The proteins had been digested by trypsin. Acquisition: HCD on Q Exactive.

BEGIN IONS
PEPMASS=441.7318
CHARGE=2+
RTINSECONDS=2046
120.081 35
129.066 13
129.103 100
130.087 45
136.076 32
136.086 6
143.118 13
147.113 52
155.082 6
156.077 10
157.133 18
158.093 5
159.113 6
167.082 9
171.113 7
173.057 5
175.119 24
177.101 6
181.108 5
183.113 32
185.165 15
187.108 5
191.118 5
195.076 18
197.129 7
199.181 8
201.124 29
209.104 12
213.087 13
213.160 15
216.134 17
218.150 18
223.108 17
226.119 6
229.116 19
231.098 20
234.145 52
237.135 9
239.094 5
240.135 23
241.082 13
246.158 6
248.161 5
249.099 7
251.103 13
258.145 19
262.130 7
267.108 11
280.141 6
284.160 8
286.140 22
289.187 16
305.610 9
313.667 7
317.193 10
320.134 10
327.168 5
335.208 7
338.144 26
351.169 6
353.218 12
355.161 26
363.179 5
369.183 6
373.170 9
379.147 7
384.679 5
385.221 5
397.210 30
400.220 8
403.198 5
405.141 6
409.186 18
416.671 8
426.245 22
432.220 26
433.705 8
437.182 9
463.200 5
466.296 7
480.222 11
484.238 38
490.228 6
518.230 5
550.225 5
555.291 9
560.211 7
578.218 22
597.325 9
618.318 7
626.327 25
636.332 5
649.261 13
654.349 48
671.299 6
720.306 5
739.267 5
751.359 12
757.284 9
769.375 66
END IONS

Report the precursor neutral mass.
881.449 Da, calculated as (m/z − 1.00728) × 2.

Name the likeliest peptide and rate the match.
IN(+0.98)GLSYSK
Match probability: 99%

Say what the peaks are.
147.113 y(1)+ +K | 234.145 y(2)+ +S | 397.210 y(3)+ +Y | 484.238 y(4)+ +S | 597.325 y(5)+ +L | 654.349 y(6)+ +G | 769.375 y(7)+ +N(+0.98) | 229.116 b(2)+ +IN(+0.98) | 286.140 b(3)+ +G | 129.103 y(1)-H2O+ | 130.087 y(1)-NH3+ | 216.134 y(2)-H2O+ | 636.332 y(6)-H2O+ | 751.359 y(7)-H2O+ | 201.124 a(2)+ | 258.145 a(3)+ | 373.170 int N(+0.98)GLS | 136.076 immonium Y

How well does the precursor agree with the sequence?
Calculated m/z: 441.7320; error: -0.5 ppm.

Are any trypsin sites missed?
Count: 0.

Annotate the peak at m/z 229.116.
m/z 229.116 is identified as b(2)+, representing the first 2 residues (IN), charge 1+.

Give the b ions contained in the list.
b2 and b3.